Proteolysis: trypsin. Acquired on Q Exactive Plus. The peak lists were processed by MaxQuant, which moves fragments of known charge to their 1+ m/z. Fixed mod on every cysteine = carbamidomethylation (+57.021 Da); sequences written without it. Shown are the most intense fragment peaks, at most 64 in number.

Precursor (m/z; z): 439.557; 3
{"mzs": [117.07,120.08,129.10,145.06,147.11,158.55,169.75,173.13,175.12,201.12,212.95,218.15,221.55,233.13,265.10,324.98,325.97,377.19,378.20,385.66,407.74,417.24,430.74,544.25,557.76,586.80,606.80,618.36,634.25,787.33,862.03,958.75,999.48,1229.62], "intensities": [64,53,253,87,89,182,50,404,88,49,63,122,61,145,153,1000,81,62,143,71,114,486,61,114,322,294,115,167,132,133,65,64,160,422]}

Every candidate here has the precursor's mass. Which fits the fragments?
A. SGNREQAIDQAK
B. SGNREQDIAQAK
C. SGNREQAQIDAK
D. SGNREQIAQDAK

The answer is SGNREQDIAQAK, option B.

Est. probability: 99%
Identified fragments:
- 117.07: a2
- 129.10: y1-H2O
- 145.06: b2
- 147.11: y1
- 201.12: y2-NH3
- 218.15: y2
- 417.24: y4
- 544.25: b5
- 586.80: y10 2+
- 606.80: y11-NH3 2+
- 787.33: b7
- 1229.62: y11